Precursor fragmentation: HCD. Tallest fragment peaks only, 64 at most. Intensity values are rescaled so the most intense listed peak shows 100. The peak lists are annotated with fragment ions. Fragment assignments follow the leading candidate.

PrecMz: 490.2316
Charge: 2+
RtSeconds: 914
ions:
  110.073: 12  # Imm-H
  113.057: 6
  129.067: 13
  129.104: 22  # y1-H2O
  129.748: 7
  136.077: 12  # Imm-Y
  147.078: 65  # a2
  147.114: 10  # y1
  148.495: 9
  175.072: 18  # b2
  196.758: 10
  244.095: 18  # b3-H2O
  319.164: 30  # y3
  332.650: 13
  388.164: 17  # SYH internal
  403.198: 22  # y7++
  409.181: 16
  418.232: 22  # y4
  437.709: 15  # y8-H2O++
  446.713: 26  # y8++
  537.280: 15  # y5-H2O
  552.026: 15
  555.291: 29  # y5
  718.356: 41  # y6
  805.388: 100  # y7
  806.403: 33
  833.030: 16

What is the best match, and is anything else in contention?
SSSYHVGDK
Confidence: very strong

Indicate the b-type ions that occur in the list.
b2.

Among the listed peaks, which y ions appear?
y1, y3, y4, y5, y6, y7 and y8.